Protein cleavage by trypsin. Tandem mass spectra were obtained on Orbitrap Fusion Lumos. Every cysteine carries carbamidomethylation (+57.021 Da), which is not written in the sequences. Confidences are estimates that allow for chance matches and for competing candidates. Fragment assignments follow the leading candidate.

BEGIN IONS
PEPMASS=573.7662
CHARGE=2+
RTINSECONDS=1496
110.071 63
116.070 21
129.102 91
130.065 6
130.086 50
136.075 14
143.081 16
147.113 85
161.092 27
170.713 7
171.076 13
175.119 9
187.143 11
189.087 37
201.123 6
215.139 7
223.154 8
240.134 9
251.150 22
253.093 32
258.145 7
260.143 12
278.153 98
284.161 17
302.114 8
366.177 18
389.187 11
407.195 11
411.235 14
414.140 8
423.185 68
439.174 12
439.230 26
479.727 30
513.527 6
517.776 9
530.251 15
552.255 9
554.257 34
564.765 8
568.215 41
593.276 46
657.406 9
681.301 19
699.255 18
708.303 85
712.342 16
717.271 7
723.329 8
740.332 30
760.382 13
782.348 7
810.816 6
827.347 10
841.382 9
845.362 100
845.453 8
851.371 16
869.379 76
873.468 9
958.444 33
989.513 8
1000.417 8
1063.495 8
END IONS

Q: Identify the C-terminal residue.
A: Lysine (K)

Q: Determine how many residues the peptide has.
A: It contains 9 residues.

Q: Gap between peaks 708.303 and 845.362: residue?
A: Here the gap is 137.059, a match for histidine (H) with its residue mass of 137.059.

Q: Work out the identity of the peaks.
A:
ion	m/z
y1 +K	147.113
y2 +M	278.153
y3 +E	407.195
y4 +W	593.276
y5 +D	708.303
y6 +H	845.362
y6++	423.185
y7 +L	958.444
y7++	479.727
y8++ +T	530.251
b2 +ST	189.087
b4 +LH	439.230
b5 +D	554.257
b6 +W	740.332
b7 +E	869.379
b8 +M	1000.417
y1-H2O	129.102
y1-NH3	130.086
y2-H2O	260.143
y3-H2O	389.187
y6-H2O	827.347
b2-H2O	171.076
b3-H2O	284.161
b7-H2O	851.371
a2	161.092
a4	411.235
a6	712.342
a7	841.382
precursor-H2O++	564.765
internal TL-CO	187.143
internal TL	215.139
internal LH-CO	223.154
internal LH	251.150
internal HD	253.093
internal DW	302.114
internal LHD	366.177
internal HDW	439.174
internal LHDW	552.255
internal HDWE	568.215
immonium H	110.071

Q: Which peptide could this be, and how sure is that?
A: STLHDWEMK
Conf.: very high

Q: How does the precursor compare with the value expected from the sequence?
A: theoretical_mz=573.7660; error=+0.3 ppm.

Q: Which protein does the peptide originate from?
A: Lipid/polyisoprenoid-binding YceI-like domain-containing protein (Fjoh_1780, A5FJ04), residues 45 to 53.

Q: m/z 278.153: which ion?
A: The ion y2 accounts for m/z 278.153: the last 2 residues (MK), charge 1+.